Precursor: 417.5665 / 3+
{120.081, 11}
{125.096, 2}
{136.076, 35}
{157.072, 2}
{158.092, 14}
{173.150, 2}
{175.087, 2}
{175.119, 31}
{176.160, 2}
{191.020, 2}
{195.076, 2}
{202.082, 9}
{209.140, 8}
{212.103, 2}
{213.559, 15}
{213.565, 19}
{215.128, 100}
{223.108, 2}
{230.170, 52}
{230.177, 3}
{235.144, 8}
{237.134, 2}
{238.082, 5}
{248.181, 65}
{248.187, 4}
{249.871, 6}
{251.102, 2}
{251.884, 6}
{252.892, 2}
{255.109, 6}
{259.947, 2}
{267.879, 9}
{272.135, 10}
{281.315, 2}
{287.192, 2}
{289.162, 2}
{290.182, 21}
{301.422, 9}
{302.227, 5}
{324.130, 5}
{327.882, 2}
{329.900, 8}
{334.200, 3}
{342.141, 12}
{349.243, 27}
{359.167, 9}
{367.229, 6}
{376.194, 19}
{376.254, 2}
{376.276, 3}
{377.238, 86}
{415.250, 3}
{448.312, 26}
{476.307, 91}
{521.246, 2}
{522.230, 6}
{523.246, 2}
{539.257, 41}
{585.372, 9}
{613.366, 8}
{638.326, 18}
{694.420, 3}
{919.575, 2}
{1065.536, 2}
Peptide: [+229.1629]-FVHVYSNR
ID confidence: secure, 99%
Precursor error: +0.5 ppm | Backbone bonds with an ion: 7 of 7 | Source protein: DnaJ homolog subfamily C member 16 (Dnajc16, Q80TN4) | Organism: Mus musculus | Observed mass: 1249.678 Da | Stretches of unproven order: none
Fragment matches: 120.081 (imm F) | 136.076 (imm Y) | 158.092 (y1-NH3) | 175.119 (y1) | 202.082 (SN internal) | 209.140 (VH-CO internal) | 223.108 (YS-CO internal) | 230.170 (cleaved tag) | 237.134 (VH internal) | 251.102 (YS internal) | 272.135 (y2-NH3) | 289.162 (y2) | 349.243 (a1) | 359.167 (y3-NH3) | 376.194 (y3) | 377.238 (b1) | 448.312 (a2) | 476.307 (b2) | 521.246 (y4-H2O) | 522.230 (y4-NH3) | 539.257 (y4) | 585.372 (a3) | 613.366 (b3) | 638.326 (y5) | 694.420 (b4-H2O)

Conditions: Source species: Mus musculus. Recorded for this sample: run type: fraction series; material: hippocampus; time: 12 months of age; extract: RIPA-insoluble fraction (8 M urea, 2% SDS); tmt mix: wild type and N40K transgenic; fraction: 25. Protease used: trypsin. Instrument used: Q Exactive HF. Fragmentation used: HCD.